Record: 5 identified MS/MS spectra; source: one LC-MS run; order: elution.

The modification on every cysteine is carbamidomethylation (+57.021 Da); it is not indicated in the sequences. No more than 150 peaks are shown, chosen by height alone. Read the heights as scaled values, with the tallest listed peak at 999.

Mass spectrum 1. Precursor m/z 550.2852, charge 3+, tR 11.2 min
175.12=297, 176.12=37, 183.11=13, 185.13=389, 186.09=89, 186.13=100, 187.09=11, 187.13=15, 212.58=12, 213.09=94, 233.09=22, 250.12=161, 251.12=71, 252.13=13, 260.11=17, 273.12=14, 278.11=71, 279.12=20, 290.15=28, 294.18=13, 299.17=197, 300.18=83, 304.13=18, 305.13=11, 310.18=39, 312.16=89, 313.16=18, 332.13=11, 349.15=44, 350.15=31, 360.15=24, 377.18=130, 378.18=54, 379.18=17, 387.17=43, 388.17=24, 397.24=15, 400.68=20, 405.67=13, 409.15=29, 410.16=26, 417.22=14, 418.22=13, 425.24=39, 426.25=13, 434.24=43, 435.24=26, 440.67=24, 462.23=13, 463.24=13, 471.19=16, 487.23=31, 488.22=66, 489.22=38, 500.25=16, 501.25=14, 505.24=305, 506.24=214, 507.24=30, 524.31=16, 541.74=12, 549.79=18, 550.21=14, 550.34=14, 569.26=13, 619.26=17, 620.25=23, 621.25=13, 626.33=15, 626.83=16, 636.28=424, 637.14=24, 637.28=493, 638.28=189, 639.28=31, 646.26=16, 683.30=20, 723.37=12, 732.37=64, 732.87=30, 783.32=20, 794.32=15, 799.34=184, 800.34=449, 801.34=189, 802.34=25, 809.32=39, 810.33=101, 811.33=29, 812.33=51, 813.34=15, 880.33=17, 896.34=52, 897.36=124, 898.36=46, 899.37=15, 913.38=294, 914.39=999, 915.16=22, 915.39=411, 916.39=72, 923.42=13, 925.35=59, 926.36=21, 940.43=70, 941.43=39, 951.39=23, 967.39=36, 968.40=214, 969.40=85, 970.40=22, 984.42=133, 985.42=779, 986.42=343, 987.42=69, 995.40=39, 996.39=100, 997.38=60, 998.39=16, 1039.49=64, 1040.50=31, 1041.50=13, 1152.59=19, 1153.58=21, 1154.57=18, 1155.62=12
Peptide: GKPDVLVKEDEEYK
Match probability: 90%
Also possible: none close
Theoretical neutral mass: 1647.8356 Da; Share of listed intensity explained: 5%; Bonds covered: 8 of 13
Ion assignments: 310.18 y2 | 626.33 y10²⁺ | 683.30 y5 | 723.37 y12-H2O²⁺ | 732.37 y12²⁺ | 732.87 y12²⁺ isotope | 794.32 y6-H2O | 812.33 y6 | 923.42 y7-NH3 | 940.43 y7 | 941.43 y7 isotope | 1039.49 y8 | 1040.50 y8 isotope | 1041.50 y8 2nd isotope | 1152.59 y9 | 1153.58 y9 isotope
Likely also present: IANYMQSDR, charge 2, m/z 549.26; its peaks: 175.12 y1 | 185.13 b2 | 290.15 y2 | 299.17 b3 | 377.18 y3 | 505.24 y4 | 636.28 y5 | 799.34 y6 | 913.38 y7 | 984.42 y8

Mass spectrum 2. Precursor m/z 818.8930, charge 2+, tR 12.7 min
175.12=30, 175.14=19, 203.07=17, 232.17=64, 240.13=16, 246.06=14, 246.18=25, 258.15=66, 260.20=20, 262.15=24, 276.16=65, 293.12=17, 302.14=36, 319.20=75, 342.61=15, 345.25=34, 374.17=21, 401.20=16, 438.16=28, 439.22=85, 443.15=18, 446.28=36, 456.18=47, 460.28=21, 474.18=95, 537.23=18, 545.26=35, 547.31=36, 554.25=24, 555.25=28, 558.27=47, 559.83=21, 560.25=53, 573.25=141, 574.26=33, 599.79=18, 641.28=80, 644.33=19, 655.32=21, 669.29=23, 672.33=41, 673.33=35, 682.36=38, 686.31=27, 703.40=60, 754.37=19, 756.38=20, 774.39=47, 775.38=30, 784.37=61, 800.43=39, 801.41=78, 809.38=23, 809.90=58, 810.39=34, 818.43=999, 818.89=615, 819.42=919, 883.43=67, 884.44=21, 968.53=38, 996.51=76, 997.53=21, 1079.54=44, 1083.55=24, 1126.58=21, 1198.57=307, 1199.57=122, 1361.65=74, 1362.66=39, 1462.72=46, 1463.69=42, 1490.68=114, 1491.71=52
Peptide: GSEQRPEVISDYEK
Match probability: 99%
Also possible: none close
Theoretical neutral mass: 1635.7740 Da; Share of listed intensity explained: 38%; Bonds covered: 10 of 13
Ion assignments: 203.07 internal-SD | 258.15 y2-H2O | 276.16 y2 | 439.22 y3 | 537.23 y4-NH3 | 554.25 y4 | 558.27 b5 | 599.79 b11²⁺ | 641.28 y5 | 655.32 b6 | 672.33 b12-H2O²⁺ | 682.36 y11²⁺ | 754.37 y6 | 784.37 b7 | 809.90 prec-H2O²⁺ | 818.89 prec²⁺ | 883.43 b8 | 884.44 b8 isotope | 968.53 a9 | 996.51 b9 | 1079.54 y9 | 1083.55 b10 | 1198.57 b11 | 1199.57 b11 isotope | 1361.65 b12 | 1362.66 b12 isotope | 1490.68 b13

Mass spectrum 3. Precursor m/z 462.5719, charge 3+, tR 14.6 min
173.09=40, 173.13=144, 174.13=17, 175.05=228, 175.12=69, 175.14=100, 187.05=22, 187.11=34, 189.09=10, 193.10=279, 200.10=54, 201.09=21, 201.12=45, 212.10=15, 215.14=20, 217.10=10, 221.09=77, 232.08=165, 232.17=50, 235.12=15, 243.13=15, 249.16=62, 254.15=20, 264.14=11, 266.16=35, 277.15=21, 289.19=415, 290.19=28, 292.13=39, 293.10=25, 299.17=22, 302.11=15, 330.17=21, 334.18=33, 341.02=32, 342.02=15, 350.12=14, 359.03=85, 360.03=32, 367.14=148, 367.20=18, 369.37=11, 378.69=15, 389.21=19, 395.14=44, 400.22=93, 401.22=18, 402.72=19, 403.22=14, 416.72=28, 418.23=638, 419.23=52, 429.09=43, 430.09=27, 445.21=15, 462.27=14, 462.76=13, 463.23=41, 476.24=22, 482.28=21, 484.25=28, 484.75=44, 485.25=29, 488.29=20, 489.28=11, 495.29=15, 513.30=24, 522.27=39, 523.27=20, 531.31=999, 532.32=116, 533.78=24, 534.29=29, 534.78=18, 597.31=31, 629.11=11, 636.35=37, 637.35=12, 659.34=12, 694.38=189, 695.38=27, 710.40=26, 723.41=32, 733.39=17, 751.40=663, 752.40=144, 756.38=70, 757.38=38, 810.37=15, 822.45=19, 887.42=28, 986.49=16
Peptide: TVAQVMPHPSYR
Match probability: 90%
Also possible: none close
Theoretical neutral mass: 1384.6922 Da; Share of listed intensity explained: 11%; Bonds covered: 7 of 11
Ion assignments: 173.13 a2 | 174.13 a2 isotope | 175.12 y1 | 201.12 b2 | 254.15 b3-H2O | 330.17 y5²⁺ | 378.69 y6²⁺ | 400.22 b4 | 484.75 y8-H2O²⁺ | 485.25 y8-H2O²⁺ isotope | 522.27 y4 | 523.27 y4 isotope | 756.38 y6 | 757.38 y6 isotope | 887.42 y7 | 986.49 y8

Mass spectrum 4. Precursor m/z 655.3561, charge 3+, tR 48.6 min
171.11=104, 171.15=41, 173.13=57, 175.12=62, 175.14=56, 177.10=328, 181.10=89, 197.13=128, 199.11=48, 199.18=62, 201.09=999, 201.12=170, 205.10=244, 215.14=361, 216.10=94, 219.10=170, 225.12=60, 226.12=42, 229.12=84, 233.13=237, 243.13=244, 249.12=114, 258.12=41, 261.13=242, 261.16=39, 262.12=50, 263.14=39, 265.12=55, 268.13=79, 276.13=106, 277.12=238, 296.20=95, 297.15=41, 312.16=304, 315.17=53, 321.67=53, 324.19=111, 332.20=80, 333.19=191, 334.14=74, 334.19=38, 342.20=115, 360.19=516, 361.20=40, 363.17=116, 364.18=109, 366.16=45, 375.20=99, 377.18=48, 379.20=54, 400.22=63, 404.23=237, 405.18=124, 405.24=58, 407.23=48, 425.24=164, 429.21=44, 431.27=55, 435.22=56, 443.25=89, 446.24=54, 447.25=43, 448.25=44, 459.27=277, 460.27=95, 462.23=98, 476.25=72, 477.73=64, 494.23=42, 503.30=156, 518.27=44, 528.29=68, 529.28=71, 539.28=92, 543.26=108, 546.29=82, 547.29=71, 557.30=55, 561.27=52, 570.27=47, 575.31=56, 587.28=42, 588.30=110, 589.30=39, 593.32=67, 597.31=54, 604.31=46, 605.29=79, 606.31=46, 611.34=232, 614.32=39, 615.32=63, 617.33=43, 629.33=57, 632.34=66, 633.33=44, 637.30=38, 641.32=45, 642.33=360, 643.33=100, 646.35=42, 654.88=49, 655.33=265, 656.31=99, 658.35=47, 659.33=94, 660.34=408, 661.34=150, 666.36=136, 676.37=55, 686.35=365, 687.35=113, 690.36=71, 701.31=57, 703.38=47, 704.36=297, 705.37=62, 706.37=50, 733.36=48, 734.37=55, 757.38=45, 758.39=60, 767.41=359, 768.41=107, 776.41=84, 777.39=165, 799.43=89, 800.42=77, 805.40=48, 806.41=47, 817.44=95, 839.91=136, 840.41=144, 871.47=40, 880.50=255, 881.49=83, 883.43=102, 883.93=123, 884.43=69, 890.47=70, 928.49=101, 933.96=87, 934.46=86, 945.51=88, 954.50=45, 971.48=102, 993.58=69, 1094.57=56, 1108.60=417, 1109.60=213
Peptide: M[+15.9949]IVVSNPVDILTYVAWK
Match probability: 99%
Also possible: none close
Theoretical neutral mass: 1963.0489 Da; Share of listed intensity explained: 36%; Bonds covered: 14 of 16
Ion assignments: 197.13 b2-CH4SO | 233.13 a2 | 261.13 b2 | 296.20 b3-CH4SO | 312.16 internal-PVD | 332.20 a3 | 333.19 y2 | 342.20 internal-DIL | 360.19 b3 | 361.20 b3 isotope | 364.18 internal-TYV | 375.20 y6-H2O²⁺ | 404.23 y3 | 425.24 internal-PVDI | 435.22 internal-TYVA | 443.25 internal-DILT | 459.27 b4 | 460.27 b4 isotope | 503.30 y4 | 528.29 b5-H2O | 546.29 b5 | 642.33 b6-H2O | 643.33 b6-H2O isotope | 660.34 b6 | 661.34 b6 isotope | 666.36 y5 | 757.38 b7 | 767.41 y6 | 768.41 y6 isotope | 880.50 y7 | 971.48 b9 | 993.58 y8 | 1108.60 y9 | 1109.60 y9 isotope

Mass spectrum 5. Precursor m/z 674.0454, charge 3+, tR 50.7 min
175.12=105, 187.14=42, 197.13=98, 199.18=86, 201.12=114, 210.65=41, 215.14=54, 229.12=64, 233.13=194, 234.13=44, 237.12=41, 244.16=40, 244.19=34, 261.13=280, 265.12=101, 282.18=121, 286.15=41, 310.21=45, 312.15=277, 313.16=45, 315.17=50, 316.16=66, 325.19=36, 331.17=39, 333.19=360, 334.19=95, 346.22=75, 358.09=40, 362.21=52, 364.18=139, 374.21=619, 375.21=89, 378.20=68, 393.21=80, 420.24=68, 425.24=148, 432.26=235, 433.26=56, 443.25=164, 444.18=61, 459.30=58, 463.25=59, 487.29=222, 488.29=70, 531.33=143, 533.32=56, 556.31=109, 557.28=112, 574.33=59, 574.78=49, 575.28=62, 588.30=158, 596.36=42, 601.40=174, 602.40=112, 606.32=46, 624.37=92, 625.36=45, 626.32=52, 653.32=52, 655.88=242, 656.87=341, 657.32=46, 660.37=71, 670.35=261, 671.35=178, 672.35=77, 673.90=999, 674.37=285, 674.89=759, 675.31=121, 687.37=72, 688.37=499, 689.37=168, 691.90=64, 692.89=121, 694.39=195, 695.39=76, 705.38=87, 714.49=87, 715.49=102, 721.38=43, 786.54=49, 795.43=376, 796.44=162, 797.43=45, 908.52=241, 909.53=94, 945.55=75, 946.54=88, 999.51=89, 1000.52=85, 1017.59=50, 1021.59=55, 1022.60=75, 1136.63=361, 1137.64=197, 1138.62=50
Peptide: M[+15.9949]LIISNPVDILTYVVWK
Match probability: 99%
Also possible: none close
Theoretical neutral mass: 2019.1115 Da; Share of listed intensity explained: 54%; Bonds covered: 13 of 16
Ion assignments: 187.14 internal-LT-CO | 197.13 b2-CH4SO | 201.12 internal-IS | 215.14 internal-LT | 229.12 internal-DI | 233.13 a2 | 234.13 a2 isotope | 237.12 internal-TY-CO | 261.13 b2 | 265.12 internal-TY | 312.15 internal-PVD | 313.16 internal-PVD isotope | 316.16 y2-NH3 | 333.19 y2 | 334.19 y2 isotope | 346.22 a3 | 362.21 internal-YVV | 364.18 internal-TYV | 374.21 b3 | 375.21 b3 isotope | 378.20 internal-LTY | 425.24 internal-PVDI | 432.26 y3 | 433.26 y3 isotope | 443.25 internal-DILT | 459.30 a4 | 463.25 internal-TYVV | 487.29 b4 | 488.29 b4 isotope | 531.33 y4 | 556.31 b5-H2O | 574.33 b5 | 660.37 a6 | 670.35 b6-H2O | 688.37 b6 | 689.37 b6 isotope | 694.39 y5 | 695.39 y5 isotope | 795.43 y6 | 796.44 y6 isotope | 908.52 y7 | 909.53 y7 isotope | 999.51 b9 | 1000.52 b9 isotope | 1136.63 y9 | 1137.64 y9 isotope

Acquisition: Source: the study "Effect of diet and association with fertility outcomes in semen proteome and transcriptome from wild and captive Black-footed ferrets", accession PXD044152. In terms of species, the sample is from Mustela nigripes. Semen pellets lysed in RIPA buffer with protease/phosphatase inhibitors; S-Trap tryptic digestion; C18 nanoLC (60 min) on Orbitrap Exploris 480, data-dependent top-30 HCD acquisition; label-free quantification with MSFragger/IonQuant. The sample: material: semen (pooled by diet group); method: C18 nanoLC 60 min, Orbitrap Exploris 480, data-dependent acquisition. Proteins were subjected to digestion with trypsin.